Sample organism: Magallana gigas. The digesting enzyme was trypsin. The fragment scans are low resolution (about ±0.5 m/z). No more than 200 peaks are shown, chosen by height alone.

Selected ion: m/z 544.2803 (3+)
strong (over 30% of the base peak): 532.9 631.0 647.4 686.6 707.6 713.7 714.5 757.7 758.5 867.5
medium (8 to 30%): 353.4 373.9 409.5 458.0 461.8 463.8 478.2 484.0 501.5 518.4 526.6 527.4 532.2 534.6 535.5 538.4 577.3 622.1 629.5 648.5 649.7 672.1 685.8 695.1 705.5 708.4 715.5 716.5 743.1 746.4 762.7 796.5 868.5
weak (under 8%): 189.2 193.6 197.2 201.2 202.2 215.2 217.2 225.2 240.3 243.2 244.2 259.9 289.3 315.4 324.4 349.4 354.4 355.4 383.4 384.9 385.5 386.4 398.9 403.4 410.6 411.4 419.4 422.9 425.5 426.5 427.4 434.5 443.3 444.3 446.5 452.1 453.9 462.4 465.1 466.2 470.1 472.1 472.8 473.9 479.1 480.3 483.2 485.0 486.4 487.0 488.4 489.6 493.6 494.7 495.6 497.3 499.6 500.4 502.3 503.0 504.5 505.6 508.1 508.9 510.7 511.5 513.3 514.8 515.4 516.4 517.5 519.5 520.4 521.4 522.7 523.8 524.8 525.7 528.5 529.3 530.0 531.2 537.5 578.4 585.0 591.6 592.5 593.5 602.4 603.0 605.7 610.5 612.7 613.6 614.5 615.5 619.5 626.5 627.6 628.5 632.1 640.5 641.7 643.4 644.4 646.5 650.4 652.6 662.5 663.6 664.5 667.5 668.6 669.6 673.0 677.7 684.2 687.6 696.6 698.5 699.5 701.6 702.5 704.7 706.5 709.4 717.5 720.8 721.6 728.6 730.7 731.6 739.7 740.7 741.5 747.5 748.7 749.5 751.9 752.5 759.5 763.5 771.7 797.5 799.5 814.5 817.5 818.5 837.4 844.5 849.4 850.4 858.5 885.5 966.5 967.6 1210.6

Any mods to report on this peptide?
Nope.

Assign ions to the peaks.
353.4: b3-H2O or y9-H2O+++
373.9: y6++
409.5: y7++
463.8: y12+++
484.0: b9-H2O++
501.5: y13+++ or y4-NH3
518.4: y4
519.5: y4 M+1
622.1: y11-H2O++
629.5: y5-H2O
631.0: y11++
647.4: y5
648.5: y5 M+1
695.1: y12++
743.1: b13++
746.4: y6
747.5: y6 M+1
796.5: b7-H2O
797.5: b7-H2O M+1
814.5: b7
817.5: y7
818.5: y7 M+1
867.5: b8-H2O
868.5: b8-H2O M+1
885.5: b8

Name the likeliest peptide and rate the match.
- ELQGKEEAVEDQKK | 99%

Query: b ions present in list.
b7, b8 and b13.